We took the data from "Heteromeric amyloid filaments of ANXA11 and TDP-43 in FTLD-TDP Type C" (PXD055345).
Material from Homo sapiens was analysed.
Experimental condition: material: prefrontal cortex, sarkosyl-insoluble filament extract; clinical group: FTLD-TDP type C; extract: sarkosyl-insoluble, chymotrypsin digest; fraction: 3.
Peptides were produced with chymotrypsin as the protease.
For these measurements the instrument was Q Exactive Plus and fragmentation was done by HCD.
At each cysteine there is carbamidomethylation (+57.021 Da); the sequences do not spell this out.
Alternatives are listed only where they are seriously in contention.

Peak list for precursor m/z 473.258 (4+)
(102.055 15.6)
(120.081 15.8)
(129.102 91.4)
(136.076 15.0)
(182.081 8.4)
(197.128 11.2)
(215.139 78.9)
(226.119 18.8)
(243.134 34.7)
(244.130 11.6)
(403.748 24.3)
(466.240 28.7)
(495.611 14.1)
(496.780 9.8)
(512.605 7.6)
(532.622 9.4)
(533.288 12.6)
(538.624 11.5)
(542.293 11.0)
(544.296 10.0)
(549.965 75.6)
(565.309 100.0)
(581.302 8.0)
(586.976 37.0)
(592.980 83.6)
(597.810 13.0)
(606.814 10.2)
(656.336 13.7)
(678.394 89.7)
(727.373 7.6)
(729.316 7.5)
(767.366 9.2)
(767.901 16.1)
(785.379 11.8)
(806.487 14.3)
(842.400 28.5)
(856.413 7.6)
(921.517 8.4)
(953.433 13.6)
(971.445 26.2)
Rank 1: IELQREEADKLVRQY
Confidence: firm
Competing matches: -
Modified residues: none | Calculated mass: 1889.0007 Da | Explained intensity: 62% | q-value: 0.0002 | Protein's organism: Homo sapiens | Precursor neutral mass: 1889.003 Da | Order not fixed by the main ion series: Q4-E7, R13-Q14
Explained peaks:
182.08,y1
466.24,y3
565.31,y4
678.39,y5
806.49,y6
403.75,y6 2+
921.52,y7
496.78,y8 2+
767.90,y12 2+
549.97,y13 3+
592.98,y14 3+
243.13,b2
606.81,b10 2+
597.81,b10-H2O 2+
215.14,a2
244.13,internal DK
102.06,imm(E)
136.08,imm(Y)